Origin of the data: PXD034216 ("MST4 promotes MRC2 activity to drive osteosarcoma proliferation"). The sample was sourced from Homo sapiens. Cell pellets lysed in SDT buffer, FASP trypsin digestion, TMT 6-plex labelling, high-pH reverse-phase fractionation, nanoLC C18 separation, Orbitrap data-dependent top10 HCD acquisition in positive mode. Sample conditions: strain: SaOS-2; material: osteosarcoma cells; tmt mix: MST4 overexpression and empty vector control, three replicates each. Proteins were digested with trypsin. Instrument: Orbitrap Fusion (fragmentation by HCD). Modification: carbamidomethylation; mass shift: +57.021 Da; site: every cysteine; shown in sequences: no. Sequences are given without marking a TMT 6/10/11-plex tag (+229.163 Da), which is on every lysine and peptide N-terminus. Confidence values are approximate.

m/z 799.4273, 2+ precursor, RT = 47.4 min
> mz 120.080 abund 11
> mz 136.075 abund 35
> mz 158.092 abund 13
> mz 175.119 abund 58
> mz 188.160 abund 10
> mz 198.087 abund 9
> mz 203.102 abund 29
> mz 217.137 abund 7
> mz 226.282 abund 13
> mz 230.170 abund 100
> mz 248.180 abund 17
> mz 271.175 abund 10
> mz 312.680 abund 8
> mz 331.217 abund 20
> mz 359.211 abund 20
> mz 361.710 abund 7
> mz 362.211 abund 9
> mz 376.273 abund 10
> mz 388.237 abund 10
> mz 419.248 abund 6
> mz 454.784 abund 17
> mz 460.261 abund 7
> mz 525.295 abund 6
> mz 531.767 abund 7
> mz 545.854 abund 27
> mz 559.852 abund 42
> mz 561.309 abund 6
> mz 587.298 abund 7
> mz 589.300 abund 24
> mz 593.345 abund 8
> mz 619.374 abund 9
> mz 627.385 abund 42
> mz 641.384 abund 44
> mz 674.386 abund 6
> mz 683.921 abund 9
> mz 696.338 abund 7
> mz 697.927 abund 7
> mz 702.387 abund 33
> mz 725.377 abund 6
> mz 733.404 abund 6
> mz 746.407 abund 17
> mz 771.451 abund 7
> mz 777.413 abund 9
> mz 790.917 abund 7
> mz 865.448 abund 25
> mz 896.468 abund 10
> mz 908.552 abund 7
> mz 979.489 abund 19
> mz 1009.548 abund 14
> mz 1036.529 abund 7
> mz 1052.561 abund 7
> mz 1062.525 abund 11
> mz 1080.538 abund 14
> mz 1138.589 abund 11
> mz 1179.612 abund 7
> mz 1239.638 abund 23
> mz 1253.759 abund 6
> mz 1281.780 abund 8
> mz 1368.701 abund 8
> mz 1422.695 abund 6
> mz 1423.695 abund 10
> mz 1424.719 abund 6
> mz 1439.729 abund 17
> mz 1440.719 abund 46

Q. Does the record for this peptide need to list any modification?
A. No, there is none to report.

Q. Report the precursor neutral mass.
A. M = (m/z − 1.00728) × 2 = 1596.840 Da.

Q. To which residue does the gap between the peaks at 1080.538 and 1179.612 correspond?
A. Gap of 99.074 observed, consistent with residue mass 99.068 for valine (V).

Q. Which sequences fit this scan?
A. ETELYNTVMLR
Match probability: 0.99
Alternative assignments: none

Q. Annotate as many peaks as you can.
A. Y immonium 136.075 | y1-17 158.092 | y1 175.119 | cleaved tag 230.170 | y2-17 271.175 | a1 331.217 | b1 359.211 | y3 419.248 | b2 460.261 | a3 561.309 | b3 589.300 | b4 702.387 | y6 733.404 | precursor-17^2 790.917 | b5 865.448 | y7 896.468 | b6 979.489 | y8 1009.548 | b7-18 1062.525 | b7 1080.538 | y9 1138.589 | b8 1179.612 | y10 1239.638

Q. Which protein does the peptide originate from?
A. Activin receptor type-1 (ACVR1, Q04771), residues 248 to 258.

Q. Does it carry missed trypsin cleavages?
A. Zero missed sites.